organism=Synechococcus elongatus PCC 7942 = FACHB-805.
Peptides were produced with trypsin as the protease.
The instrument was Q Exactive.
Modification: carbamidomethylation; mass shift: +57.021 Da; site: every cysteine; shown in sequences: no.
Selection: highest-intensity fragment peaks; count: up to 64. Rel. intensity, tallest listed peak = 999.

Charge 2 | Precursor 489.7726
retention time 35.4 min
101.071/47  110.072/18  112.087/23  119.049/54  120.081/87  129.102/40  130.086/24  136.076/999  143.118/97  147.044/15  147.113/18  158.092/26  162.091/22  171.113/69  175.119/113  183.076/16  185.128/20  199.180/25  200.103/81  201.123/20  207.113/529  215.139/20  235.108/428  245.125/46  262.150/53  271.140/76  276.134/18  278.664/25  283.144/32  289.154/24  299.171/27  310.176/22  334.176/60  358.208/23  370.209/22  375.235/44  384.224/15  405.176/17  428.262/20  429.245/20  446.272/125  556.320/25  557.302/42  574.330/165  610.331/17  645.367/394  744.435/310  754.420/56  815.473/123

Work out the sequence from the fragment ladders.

The precursor at m/z 489.7726 with charge 2+ has a neutral mass of 977.531 Da.

In the y series, reading runs from the C-terminus and begins at water plus a proton (19.018):
y1 175.119: +156.101 = R
y2 262.150: +87.031 = S
y3 375.235: +113.085 = L/I
y4 446.272: +71.037 = A
y5 574.330: +128.058 = Q
y6 645.367: +71.037 = A
y7 744.435: +99.068 = V
y8 815.473: +71.038 = A
Whole peptide (MH+) minus the last y ion: 163.06 = Y

b series, read from the N-terminus, starting from a proton (1.007):
b2 235.108: +234.101 = tentatively A + Y, or F + S, or H + P, order unknown
b3 334.176: +99.068 = V

Result: YAVAQALSR, 977.529 Da (calculated). The steps do not tell L from I, so the letters chosen there are not shown by the ladders.

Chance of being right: 99%
Peak labels:
- 175.119: y1
- 262.150: y2
- 375.235: y3
- 446.272: y4
- 574.330: y5
- 645.367: y6
- 744.435: y7
- 815.473: y8
- 235.108: b2
- 334.176: b3
- 158.092: y1-17
- 245.125: y2-17
- 358.208: y3-17
- 428.262: y4-18
- 429.245: y4-17
- 556.320: y5-18
- 557.302: y5-17
- 278.664: y5-18^2+
- 207.113: a2
- 143.118: internal AV-28
- 171.113: internal AV
- 185.128: internal AL
- 200.103: internal AQ
- 201.123: internal LS
- 271.140: internal AQA
- 299.171: internal VAQ
- 370.209: internal AVAQ
- 384.224: internal AQAL
- 101.071: imm. Q
- 112.087: imm. R-17
- 136.076: imm. Y